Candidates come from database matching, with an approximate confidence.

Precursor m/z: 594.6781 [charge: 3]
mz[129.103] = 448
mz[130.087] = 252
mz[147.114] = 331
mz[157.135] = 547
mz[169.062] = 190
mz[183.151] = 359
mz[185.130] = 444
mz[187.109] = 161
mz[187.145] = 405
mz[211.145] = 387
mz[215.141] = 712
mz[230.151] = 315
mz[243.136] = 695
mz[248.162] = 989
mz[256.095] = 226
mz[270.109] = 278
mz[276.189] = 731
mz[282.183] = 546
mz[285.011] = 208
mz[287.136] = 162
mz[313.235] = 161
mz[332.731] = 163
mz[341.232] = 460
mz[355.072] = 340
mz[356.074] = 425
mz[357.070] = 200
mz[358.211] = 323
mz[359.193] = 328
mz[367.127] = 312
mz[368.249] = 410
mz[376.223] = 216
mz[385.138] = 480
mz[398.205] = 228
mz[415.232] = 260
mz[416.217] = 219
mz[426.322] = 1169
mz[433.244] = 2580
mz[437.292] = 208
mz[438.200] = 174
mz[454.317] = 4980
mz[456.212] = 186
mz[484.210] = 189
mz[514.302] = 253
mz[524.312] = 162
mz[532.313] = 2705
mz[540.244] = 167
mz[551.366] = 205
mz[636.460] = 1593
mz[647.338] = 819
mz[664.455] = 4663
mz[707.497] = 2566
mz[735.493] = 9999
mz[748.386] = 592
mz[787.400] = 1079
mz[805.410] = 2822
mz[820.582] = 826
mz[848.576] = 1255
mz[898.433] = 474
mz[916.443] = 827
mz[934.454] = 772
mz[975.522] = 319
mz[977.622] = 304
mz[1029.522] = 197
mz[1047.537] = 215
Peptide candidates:
* RALIPLALEGTDVGQTK (0.99)
PTMs: none | Chemical formula: C78H136N22O25 | Calculated monoisotopic mass: 1781.0047 Da | Bonds covered: 14 of 16 | From protein: Protein unc-45 homolog A (UNC45A, Q9H3U1) | Organism: Homo sapiens | Measured neutral mass: 1781.012 Da | Stretches of unproven order: R1-L3
Interpreted peaks:
mz[129.103] = 448 "y1-18"
mz[130.087] = 252 "y1-17"
mz[147.114] = 331 "y1"
mz[157.135] = 547 "internal AL-28"
mz[169.062] = 190 "n/a"
mz[183.151] = 359 "internal IP-28"
mz[185.130] = 444 "internal AL"
mz[187.109] = 161 "n/a"
mz[187.145] = 405 "n/a"
mz[211.145] = 387 "internal IP"
mz[215.141] = 712 "internal LE-28"
mz[230.151] = 315 "y2-18"
mz[243.136] = 695 "internal LE"
mz[248.162] = 989 "y2"
mz[256.095] = 226 "n/a"
mz[270.109] = 278 "n/a"
mz[276.189] = 731 "b5^2+"
mz[282.183] = 546 "internal PLA"
mz[285.011] = 208 "n/a"
mz[287.136] = 162 "internal GQT"
mz[313.235] = 161 "a3"
mz[332.731] = 163 "b6^2+"
mz[341.232] = 460 "b3"
mz[355.072] = 340 "n/a"
mz[356.074] = 425 "n/a"
mz[357.070] = 200 "n/a"
mz[358.211] = 323 "y3-18"
mz[359.193] = 328 "y3-17"
mz[367.127] = 312 "n/a"
mz[368.249] = 410 "b7^2+"
mz[376.223] = 216 "y3"
mz[385.138] = 480 "n/a"
mz[398.205] = 228 "n/a"
mz[415.232] = 260 "y4-18"
mz[416.217] = 219 "y4-17"
mz[426.322] = 1169 "a4"
mz[433.244] = 2580 "y4"
mz[437.292] = 208 "b4-17"
mz[438.200] = 174 "n/a"
mz[454.317] = 4980 "b4"
mz[456.212] = 186 "n/a"
mz[484.210] = 189 "n/a"
mz[514.302] = 253 "y5-18"
mz[524.312] = 162 "internal PLALE"
mz[532.313] = 2705 "y5"
mz[540.244] = 167 "n/a"
mz[551.366] = 205 "b5"
mz[636.460] = 1593 "a6"
mz[647.338] = 819 "y6"
mz[664.455] = 4663 "b6"
mz[707.497] = 2566 "a7"
mz[735.493] = 9999 "b7"
mz[748.386] = 592 "y7"
mz[787.400] = 1079 "y8-18"
mz[805.410] = 2822 "y8"
mz[820.582] = 826 "a8"
mz[848.576] = 1255 "b8"
mz[898.433] = 474 "n/a"
mz[916.443] = 827 "y9-18"
mz[934.454] = 772 "y9"
mz[975.522] = 319 "n/a"
mz[977.622] = 304 "b9"
mz[1029.522] = 197 "y10-18"
mz[1047.537] = 215 "y10"

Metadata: Sampled organism(s): Homo sapiens. MS/MS fragmentation: HCD.